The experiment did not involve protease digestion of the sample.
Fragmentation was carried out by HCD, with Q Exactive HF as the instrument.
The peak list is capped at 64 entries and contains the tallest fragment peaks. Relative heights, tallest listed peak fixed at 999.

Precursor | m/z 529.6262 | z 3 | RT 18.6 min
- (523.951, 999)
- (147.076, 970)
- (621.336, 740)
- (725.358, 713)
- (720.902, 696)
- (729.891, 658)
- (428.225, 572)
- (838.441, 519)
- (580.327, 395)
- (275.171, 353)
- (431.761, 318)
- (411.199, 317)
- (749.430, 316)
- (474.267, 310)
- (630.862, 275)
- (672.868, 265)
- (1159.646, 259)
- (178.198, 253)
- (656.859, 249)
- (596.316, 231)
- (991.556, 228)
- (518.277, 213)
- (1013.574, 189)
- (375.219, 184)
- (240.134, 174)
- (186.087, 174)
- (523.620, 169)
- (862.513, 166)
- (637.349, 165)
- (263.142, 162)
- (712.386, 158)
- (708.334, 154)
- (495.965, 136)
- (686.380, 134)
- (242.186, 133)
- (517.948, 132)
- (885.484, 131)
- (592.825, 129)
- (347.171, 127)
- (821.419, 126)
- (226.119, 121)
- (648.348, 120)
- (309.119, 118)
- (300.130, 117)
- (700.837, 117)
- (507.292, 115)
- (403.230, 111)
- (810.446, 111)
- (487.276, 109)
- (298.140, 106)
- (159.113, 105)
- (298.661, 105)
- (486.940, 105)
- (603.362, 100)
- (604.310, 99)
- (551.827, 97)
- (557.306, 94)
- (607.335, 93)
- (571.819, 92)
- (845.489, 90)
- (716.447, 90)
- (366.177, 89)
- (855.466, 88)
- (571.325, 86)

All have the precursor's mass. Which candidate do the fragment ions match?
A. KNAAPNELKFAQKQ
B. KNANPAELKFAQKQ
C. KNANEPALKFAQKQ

B: KNANPAELKFAQKQ. Matched fragment ions of the b and y series: 21 for A, 25 for B and 21 for C.

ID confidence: 99%
Peak annotations:
147.076 y1+
275.171 y2+
403.230 y3+
474.267 y4+
621.336 y5+
749.430 y6+
375.219 y6++
862.513 y7+
431.761 y7++
991.556 y8+
1159.646 y10+
580.327 y10++
637.349 y11++
672.868 y12++
729.891 y13++
428.225 b4+
263.142 b5++
596.316 b6+
298.661 b6++
725.358 b7+
838.441 b8+
557.306 b10++
592.825 b11++
656.859 b12++
720.902 b13++
604.310 y5-NH3+
845.489 y7-NH3+
487.276 y8-H2O++
571.325 y10-H2O++
571.819 y10-NH3++
226.119 b2-NH3+
411.199 b4-NH3+
708.334 b7-NH3+
821.419 b8-NH3+
712.386 b13-NH3++
810.446 a8+
523.620 precursor-H2O+++
523.951 precursor-NH3+++
186.087 int NA
242.186 int LK
298.140 int PAE
300.130 int NAN
347.171 int FAQ